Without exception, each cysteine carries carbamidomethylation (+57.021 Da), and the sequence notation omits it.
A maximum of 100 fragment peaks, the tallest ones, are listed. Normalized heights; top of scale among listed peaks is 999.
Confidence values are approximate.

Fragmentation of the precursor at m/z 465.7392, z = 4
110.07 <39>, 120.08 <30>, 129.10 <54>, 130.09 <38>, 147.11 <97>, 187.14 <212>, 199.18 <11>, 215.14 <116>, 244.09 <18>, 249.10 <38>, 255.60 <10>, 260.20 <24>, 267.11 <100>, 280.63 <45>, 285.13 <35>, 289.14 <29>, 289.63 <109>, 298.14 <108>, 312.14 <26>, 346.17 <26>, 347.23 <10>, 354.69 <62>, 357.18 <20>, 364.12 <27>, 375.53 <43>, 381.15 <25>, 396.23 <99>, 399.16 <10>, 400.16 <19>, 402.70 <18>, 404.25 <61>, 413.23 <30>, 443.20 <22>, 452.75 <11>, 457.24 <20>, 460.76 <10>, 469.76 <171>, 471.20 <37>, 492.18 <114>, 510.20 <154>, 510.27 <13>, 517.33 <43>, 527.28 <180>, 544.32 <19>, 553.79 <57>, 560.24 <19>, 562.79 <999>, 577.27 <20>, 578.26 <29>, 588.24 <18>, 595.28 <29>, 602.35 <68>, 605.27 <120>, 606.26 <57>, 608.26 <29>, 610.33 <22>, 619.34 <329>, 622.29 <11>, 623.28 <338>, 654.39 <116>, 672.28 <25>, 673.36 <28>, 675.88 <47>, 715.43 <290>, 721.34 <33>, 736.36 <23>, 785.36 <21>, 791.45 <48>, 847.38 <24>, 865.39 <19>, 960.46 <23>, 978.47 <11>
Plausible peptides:
- EHNQ[Deamidated]LLADFHHIGSIK (prob. 65%)
- EHN[Deamidated]QLLADFHHIGSIK (prob. 35%)
The peaks do not settle the modification site.
Organism: Homo sapiens
Precursor neutral mass: 1858.928 Da
Interpreted peaks (first sequence): 110.07 (imm(H)); 120.08 (imm(F)); 129.10 (y1-H2O); 130.09 (y1-NH3); 147.11 (y1); 244.09 (internal-NQ[Deamidated]); 249.10 (b2-H2O); 255.60 (b4^2); 260.20 (y2); 267.11 (b2); 285.13 (internal-FH); 312.14 (b5^2); 347.23 (y3); 357.18 (internal-NQ[Deamidated]L); 364.12 (b3-NH3); 375.53 (y10^3); 381.15 (b3); 396.23 (y7^2); 400.16 (internal-DFH); 404.25 (y4); 413.23 (y11^3); 460.76 (y8-H2O^2); 469.76 (y8^2); 471.20 (internal-ADFH); 492.18 (b4-H2O); 510.20 (b4); 517.33 (y5); 527.28 (y9^2); 553.79 (y10-H2O^2); 562.79 (y10^2); 595.28 (a5); 605.27 (b5-H2O); 610.33 (y11-H2O^2); 619.34 (y11^2); 623.28 (b5); 654.39 (y6); 675.88 (y12^2); 736.36 (b6); 791.45 (y7)

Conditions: Sample origin: Homo sapiens. Proteins were subjected to digestion with trypsin. Which fragmentation method? HCD.